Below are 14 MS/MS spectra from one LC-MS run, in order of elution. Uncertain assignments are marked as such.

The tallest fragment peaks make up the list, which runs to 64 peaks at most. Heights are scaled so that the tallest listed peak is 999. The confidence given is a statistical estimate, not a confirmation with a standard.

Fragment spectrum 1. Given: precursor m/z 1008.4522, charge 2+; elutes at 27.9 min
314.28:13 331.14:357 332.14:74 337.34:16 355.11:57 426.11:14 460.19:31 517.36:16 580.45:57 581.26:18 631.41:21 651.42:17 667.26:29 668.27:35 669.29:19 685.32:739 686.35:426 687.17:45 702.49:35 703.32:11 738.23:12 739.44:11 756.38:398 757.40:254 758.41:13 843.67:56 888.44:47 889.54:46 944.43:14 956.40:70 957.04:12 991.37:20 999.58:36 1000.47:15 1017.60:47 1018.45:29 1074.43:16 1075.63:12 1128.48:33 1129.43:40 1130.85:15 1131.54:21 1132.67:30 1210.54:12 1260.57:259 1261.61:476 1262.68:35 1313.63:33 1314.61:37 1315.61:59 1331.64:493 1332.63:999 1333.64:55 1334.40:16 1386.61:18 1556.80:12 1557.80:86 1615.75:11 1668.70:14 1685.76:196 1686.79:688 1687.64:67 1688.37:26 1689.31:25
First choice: (tmt)-TADNAGEEGGEAPQEPQS (confidence 99%)
Formula: C78[13C]4H127N22[15N]O36
Ion assignments: 331.14 y3 | 460.19 y4 | 685.32 y6 | 756.38 y7 | 1128.48 y11 | 631.41 b4 | 702.49 b5 | 888.44 b7 | 1017.60 b8 | 1131.54 b10 | 1260.57 b11 | 1331.64 b12 | 667.26 y6-H2O | 668.27 y6-NH3 | 1313.63 b12-H2O | 1685.76 b15 or y17 | 669.29 y6-NH3 isotope | 686.35 y6 isotope | 703.32 b5 isotope | 757.40 y7 isotope | 1018.45 b8 isotope

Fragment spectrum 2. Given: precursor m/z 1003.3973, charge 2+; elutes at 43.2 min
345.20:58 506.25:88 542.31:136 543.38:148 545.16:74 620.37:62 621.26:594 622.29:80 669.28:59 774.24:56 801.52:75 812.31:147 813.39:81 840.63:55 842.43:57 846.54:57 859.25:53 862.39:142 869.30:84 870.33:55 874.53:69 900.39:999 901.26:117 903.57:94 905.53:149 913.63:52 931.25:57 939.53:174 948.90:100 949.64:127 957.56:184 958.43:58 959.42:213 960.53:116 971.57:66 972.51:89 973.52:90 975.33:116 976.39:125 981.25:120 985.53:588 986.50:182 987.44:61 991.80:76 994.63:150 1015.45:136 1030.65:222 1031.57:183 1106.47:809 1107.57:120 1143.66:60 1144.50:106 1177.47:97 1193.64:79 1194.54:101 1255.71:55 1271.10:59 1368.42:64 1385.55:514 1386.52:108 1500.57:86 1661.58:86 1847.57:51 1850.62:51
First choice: (tmt)-DC(cam)DLQ(deam)EDAC(cam)YNC(cam)GR (confidence 65%)
Ion assignments: 506.25 y4 | 669.28 y5 | 900.39 y7 | 1015.45 y8 | 1144.50 y9 | 1661.58 y13 | 345.20 b1 | 620.37 b3 | 862.39 b5 | 1106.47 b7 | 1177.47 b8 | 1500.57 b10 | 812.31 y6-NH3 | 1368.42 y11-H2O | 973.52 b6-H2O | 994.63 precursor-H2O^2+ | 813.39 y6-NH3 isotope | 901.26 y7 isotope | 1107.57 b7 isotope

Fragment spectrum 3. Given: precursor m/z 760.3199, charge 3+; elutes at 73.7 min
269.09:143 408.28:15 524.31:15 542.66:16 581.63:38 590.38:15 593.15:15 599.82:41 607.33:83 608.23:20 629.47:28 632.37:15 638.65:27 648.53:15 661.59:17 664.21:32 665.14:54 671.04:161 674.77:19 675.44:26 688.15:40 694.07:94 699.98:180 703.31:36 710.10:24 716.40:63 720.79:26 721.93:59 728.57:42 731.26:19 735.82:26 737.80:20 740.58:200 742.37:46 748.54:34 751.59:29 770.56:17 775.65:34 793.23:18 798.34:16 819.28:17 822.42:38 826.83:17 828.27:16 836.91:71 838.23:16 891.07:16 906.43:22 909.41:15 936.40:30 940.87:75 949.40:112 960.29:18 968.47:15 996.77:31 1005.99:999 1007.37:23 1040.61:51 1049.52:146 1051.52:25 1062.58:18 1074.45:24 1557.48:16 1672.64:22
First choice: (tmt)-TQTDFNDM(ox)EDDDPQISY (confidence 90%)
Formula: C92[13C]4H140N21[15N]O40S
Ion assignments: 269.09 y2 | 607.33 y5 | 675.44 b4 | 822.42 b5 | 936.40 b6 | 1051.52 b7 | 599.82 b8^2+ | 664.21 b9^2+ | 721.93 b10^2+ | 1672.64 b12 | 836.91 b12^2+ | 949.40 b14^2+ | 1005.99 b15^2+ | 1049.52 b16^2+ | 1040.61 b16-H2O^2+ | 608.23 y5 isotope

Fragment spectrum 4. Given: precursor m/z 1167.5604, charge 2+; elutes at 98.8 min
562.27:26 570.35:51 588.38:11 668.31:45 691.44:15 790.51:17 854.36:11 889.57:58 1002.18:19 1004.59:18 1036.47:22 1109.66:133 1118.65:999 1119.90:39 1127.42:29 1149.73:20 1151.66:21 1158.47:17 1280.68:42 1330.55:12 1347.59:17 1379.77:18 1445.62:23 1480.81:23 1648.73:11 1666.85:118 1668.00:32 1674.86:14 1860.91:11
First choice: (tmt)-S(ph)VGDGETVEFDVVEGEK(tmt) (confidence 95%)
Formula: C92[13C]8H159N20[15N]2O39P
Ion assignments: 562.27 y3 | 691.44 y4 | 790.51 y5 | 889.57 y6 | 1004.59 y7 | 1151.66 y8 | 1280.68 y9 | 1379.77 y10 | 1480.81 y11 | 1666.85 y13 | 668.31 b4 | 854.36 b6 | 1330.55 b10 | 1445.62 b11 | 570.35 b4-H3PO4 | 1036.47 b8-H2O | 1347.59 b11-H3PO4 | 1674.86 b14-H3PO4 | 1860.91 b16-H3PO4 | 1118.65 precursor-H3PO4^2+ | 1668.00 y13 isotope

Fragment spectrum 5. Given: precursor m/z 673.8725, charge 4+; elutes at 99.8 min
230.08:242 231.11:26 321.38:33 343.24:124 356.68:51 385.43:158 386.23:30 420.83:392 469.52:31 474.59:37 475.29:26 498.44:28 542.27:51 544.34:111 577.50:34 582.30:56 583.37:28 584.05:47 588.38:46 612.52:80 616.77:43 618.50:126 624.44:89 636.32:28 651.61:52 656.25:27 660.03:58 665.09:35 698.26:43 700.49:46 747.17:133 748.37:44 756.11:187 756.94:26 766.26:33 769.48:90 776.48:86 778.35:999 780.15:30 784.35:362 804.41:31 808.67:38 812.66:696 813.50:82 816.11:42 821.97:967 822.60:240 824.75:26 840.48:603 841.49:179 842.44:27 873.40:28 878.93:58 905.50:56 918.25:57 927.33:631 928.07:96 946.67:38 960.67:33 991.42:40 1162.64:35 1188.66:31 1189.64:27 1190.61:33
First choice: (tmt)-ATAAPAGAPPQPQDLEFTK(tmt)LPN (confidence 99%)
Formula: C116[13C]8H196N28[15N]2O36
Ion assignments: 230.08 y2 | 343.24 y3 | 700.49 y4 | 927.33 y14^2+ | 544.34 b4 | 769.48 b7 | 385.43 b7^2+ | 840.48 b8 | 420.83 b8^2+ | 1162.64 b11 | 946.67 b17^2+ | 841.49 b8 isotope

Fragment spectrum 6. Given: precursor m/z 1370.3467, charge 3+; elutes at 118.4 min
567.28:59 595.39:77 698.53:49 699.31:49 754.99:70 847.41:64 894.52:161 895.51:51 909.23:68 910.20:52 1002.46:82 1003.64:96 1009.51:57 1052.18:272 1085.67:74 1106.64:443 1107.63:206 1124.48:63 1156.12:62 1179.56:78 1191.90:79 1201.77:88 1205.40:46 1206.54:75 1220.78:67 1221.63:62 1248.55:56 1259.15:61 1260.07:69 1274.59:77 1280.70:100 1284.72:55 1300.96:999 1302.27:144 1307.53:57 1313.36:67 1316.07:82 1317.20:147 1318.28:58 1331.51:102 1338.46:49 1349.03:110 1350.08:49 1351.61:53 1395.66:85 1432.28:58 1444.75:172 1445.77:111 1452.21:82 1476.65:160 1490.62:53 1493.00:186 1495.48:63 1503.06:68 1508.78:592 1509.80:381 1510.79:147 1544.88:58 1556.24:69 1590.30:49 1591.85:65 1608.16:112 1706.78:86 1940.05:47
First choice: (tmt)-GTNVM(ox)VTHYFLPPDDAVPSDDDLGTVPDYNQLK(tmt) picked at isotope +1 (confidence 90%)
Formula: C177[13C]8H281N41[15N]2O60S
Ion assignments: 894.52 y5 | 1009.51 y6 | 1106.64 y7 | 1476.65 y11 | 1591.85 y12 | 1706.78 y13 | 1003.64 y16^2+ | 1300.96 y22^2+ | 847.41 b6 | 1085.67 b8 | 1248.55 b9 | 1395.66 b10 | 698.53 b10^2+ | 1508.78 b11 | 754.99 b11^2+ | 1002.46 b16^2+ | 1052.18 b17^2+ | 1201.77 b20^2+ | 1259.15 b21^2+ | 1452.21 b25^2+ | 1608.16 b28^2+ | 1493.00 b26-H2O^2+ or b26-NH3^2+ | 895.51 y5 isotope | 1107.63 y7 isotope | 1509.80 b11 isotope

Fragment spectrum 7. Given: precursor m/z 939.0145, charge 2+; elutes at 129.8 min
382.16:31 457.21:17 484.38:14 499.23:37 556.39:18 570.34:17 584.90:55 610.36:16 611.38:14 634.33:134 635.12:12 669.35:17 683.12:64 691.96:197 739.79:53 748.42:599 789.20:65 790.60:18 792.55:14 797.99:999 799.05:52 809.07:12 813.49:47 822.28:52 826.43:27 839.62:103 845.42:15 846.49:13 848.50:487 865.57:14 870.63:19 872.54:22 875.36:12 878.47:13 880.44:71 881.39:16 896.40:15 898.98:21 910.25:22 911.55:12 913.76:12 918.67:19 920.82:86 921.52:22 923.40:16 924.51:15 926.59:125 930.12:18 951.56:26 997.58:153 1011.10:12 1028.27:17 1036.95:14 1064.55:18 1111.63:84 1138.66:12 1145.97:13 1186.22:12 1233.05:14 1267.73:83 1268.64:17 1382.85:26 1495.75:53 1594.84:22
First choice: (tmt)-VQENLLANGVDLVTY (confidence 99%)
Formula: C81[13C]4H138N19[15N]O27
Ion assignments: 382.16 y3 | 610.36 y5 | 880.44 y8 | 951.56 y9 | 813.49 b5 | 926.59 b6 | 997.58 b7 | 1111.63 b8 | 1267.73 b10 | 1382.85 b11 | 1495.75 b12 | 1594.84 b13 | 748.42 y7-H2O | 881.39 y8 isotope | 1268.64 b10 isotope

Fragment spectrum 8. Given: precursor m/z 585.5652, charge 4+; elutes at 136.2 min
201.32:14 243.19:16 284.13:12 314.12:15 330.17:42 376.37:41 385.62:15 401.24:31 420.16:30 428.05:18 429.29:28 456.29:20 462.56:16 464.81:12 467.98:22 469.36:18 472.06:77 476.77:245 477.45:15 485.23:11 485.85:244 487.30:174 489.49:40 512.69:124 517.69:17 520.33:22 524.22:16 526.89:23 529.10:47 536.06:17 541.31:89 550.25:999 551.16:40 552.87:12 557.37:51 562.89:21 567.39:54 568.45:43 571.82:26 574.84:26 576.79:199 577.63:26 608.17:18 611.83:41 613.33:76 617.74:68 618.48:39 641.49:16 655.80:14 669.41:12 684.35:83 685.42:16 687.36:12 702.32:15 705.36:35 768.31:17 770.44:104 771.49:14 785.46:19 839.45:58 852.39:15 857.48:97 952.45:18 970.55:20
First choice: (tmt)-VSAPGESIEALVDVSELK(tmt), carrying a calcium ion in place of two protons (+37.947 Da) at an undetermined site (confidence 90%)
Ion assignments: 376.37 y1 | 489.49 y2 | 618.48 y3 | 705.36 y4 | 487.30 b3 | 770.44 b6 | 857.48 b7 | 485.85 b8^2+ | 550.25 b9^2+ | 839.45 b7-H2O | 541.31 b9-H2O^2+ | 576.79 b10-H2O^2+ | 771.49 b6 isotope

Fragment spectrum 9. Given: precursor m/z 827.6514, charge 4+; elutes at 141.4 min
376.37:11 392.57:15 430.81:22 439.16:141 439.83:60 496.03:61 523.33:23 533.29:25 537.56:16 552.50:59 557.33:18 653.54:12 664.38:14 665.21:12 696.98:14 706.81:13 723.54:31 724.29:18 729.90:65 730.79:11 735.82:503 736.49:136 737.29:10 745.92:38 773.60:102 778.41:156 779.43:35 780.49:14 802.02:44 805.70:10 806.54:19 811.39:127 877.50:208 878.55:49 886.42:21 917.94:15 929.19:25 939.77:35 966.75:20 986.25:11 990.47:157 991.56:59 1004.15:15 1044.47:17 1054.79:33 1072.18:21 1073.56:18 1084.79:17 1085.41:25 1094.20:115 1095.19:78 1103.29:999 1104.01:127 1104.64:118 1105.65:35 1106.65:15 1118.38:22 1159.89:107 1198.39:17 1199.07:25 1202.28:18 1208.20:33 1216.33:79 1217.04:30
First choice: (tmt)-SSEMNVLIPTEGGDFNEFPVPEQFK(tmt), carrying a calcium ion in place of two protons (+37.947 Da) at an undetermined site (confidence 90%)
Ion assignments: 523.33 y2 | 939.77 y14^2+ | 1054.79 y16^2+ | 1103.29 y17^2+ | 1159.89 y18^2+ | 533.29 b3 | 778.41 b5 | 990.47 b7 | 1094.20 y17-H2O^2+ | 735.82 b12-H2O^2+ | 439.16 y5^2+ or b6^2+ | 877.50 y5 or b6 | 779.43 b5 isotope | 991.56 b7 isotope

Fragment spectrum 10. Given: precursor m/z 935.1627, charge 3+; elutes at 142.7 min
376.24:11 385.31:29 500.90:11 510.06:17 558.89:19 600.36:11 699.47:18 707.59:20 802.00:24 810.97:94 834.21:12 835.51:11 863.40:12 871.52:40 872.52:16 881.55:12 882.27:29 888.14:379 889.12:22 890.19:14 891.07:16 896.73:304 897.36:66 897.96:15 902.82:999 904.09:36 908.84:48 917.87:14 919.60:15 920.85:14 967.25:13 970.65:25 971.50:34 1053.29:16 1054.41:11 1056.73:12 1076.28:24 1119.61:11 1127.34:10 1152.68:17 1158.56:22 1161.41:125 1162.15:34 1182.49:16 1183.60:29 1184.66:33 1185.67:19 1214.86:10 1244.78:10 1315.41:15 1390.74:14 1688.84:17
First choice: (tmt)-LAWVGDVFTATPAEPRPLTS(ph)PLR (confidence 95%)
Formula: C123[13C]4H201N31[15N]O37P
Ion assignments: 385.31 y3 | 871.52 b6 | 970.65 b7 | 971.50 b16^2+ | 1076.28 b18^2+ | 1161.41 b20-H3PO4^2+ | 902.82 precursor-H3PO4^3+ | 872.52 b6 isotope

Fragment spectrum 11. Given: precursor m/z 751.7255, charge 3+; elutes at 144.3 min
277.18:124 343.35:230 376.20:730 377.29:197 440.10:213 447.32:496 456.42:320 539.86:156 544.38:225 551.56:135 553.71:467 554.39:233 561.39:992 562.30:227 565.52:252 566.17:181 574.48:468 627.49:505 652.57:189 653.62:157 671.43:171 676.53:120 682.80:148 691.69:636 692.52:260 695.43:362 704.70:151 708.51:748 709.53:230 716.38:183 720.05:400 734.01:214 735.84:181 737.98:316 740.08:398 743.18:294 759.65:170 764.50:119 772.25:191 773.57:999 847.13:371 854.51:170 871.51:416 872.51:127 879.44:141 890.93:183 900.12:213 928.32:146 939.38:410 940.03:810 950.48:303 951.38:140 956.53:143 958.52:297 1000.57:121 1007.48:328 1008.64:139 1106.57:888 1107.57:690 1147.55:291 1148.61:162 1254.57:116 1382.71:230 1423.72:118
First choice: (tmt)-ILSQC(triox)GAGVFEYFNAK(tmt) (confidence 90%)
Formula: C96[13C]8H159N21[15N]2O30S
Ion assignments: 376.20 y1 | 447.32 y2 | 561.39 y3 | 708.51 y4 | 871.51 y5 | 1000.57 y6 | 1147.55 y7 | 574.48 y7^2+ | 652.57 y9^2+ | 716.38 y11^2+ | 343.35 b1 | 456.42 b2 | 671.43 b4 | 879.44 b6 | 950.48 b7 | 1007.48 b8 | 1106.57 b9 | 553.71 b9^2+ | 627.49 b10^2+ | 1382.71 b11 | 691.69 b11^2+ | 773.57 b12^2+ | 847.13 b13^2+ | 939.38 b15^2+ | 854.51 y5-NH3 | 682.80 b11-H2O^2+ | 764.50 b12-H2O^2+ | 377.29 y1 isotope | 562.30 y3 isotope | 709.53 y4 isotope | 872.51 y5 isotope | 951.38 b7 isotope | 1008.64 b8 isotope | 1107.57 b9 isotope | 1148.61 y7 isotope

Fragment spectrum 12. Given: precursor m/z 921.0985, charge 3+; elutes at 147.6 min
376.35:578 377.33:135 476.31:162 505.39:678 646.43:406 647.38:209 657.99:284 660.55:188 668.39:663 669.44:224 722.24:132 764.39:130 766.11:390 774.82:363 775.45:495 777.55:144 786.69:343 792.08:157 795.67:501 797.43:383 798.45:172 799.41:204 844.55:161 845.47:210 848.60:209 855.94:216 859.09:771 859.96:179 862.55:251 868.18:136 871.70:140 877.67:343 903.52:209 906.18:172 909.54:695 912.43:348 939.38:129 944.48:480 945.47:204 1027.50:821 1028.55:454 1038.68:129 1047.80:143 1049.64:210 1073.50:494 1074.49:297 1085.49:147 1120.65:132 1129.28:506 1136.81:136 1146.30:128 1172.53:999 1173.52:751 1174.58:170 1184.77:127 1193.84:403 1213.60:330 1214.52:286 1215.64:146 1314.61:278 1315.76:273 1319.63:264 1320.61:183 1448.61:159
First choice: (tmt)-VM(ox)VAC(triox)FEVFQTWDDEYEK(tmt) (confidence 85%)
Formula: C118[13C]8H183N23[15N]2O40S2
Ion assignments: 376.35 y1 | 505.39 y2 | 668.39 y3 | 912.43 y5 | 1027.50 y6 | 1213.60 y7 | 1314.61 y8 | 657.99 y8^2+ | 722.24 y9^2+ | 795.67 y10^2+ | 909.54 y12^2+ | 476.31 b2 | 646.43 b4 | 944.48 b6 | 1073.50 b7 | 1172.53 b8 | 1319.63 b9 | 660.55 b9^2+ | 774.82 b11^2+ | 868.18 b12^2+ | 1047.80 b15^2+ | 1129.28 b16^2+ | 1193.84 b17^2+ | 1049.64 y14-H2O^2+ | 766.11 b11-H2O^2+ | 859.09 b12-H2O^2+ | 1038.68 b15-H2O^2+ | 1184.77 b17-H2O^2+ | 797.43 y4 or b5 | 377.33 y1 isotope | 647.38 b4 isotope | 669.44 y3 isotope | 945.47 b6 isotope | 1028.55 y6 isotope | 1074.49 b7 isotope | 1173.52 b8 isotope | 1214.52 y7 isotope | 1315.76 y8 isotope | 1320.61 b9 isotope

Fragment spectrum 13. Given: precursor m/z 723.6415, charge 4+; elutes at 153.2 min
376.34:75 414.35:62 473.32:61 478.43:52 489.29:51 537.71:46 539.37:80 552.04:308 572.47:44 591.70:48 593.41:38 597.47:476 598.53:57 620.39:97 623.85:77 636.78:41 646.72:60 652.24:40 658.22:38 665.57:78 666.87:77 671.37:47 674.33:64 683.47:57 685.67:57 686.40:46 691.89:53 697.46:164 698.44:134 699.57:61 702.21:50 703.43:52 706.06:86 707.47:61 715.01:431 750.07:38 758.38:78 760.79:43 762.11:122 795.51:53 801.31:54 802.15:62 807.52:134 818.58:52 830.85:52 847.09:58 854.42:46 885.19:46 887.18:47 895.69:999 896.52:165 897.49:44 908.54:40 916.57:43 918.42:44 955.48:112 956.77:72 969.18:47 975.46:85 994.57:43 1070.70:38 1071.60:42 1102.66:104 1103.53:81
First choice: (tmt)-NQLIEQFPGIEPWLNQIM(ox)PK(tmt) and a sodium ion in place of a proton (+21.982 Da), position not fixed by the fragments (confidence 90%)
Ion assignments: 376.34 y1 | 473.32 y2 | 620.39 y3 | 975.46 y6 | 762.11 y10^2+ | 818.58 y11^2+ | 847.09 y12^2+ | 895.69 y13^2+ | 969.18 y14^2+ | 955.48 b6 | 1102.66 b7 | 552.04 b7^2+ | 1103.53 b7 isotope

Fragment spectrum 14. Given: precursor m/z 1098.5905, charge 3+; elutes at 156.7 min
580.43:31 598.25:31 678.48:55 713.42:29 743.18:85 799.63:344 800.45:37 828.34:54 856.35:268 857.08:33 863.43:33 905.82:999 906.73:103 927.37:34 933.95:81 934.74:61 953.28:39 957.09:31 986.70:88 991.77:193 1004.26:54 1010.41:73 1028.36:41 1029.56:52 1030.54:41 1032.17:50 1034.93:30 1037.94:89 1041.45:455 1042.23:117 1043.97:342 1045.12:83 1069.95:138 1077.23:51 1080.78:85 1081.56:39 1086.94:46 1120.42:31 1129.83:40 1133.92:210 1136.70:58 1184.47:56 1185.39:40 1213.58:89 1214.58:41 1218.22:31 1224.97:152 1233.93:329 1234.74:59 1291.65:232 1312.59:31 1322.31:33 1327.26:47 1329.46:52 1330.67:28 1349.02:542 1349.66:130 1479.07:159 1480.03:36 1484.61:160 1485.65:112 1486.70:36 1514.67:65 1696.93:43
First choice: (tmt)-NIILEEGK(tmt)EILVGDVGQTVDDPYATF (confidence 99%)
Formula: C143[13C]8H239N31[15N]2O48
Ion assignments: 598.25 y5 | 713.42 y6 | 828.34 y7 | 927.37 y8 | 1028.36 y9 | 1213.58 y11 | 1312.59 y12 | 1484.61 y14 | 1696.93 y16 | 678.48 b8^2+ | 743.18 b9^2+ | 799.63 b10^2+ | 856.35 b11^2+ | 905.82 b12^2+ | 933.95 b13^2+ | 991.77 b14^2+ | 1041.45 b15^2+ | 1069.95 b16^2+ | 1133.92 b17^2+ | 1233.93 b19^2+ | 1291.65 b20^2+ | 1349.02 b21^2+ | 1479.07 b23^2+ | 1010.41 y9-H2O | 1224.97 b19-H2O^2+ | 1214.58 y11 isotope | 1485.65 y14 isotope

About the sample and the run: The analysed material came from Homo sapiens. Sample conditions: fraction: 2. Digestion of the proteins employed trypsin. Instrument: Orbitrap Fusion Lumos, CID. Fragment m/z values are accurate only to about 0.5.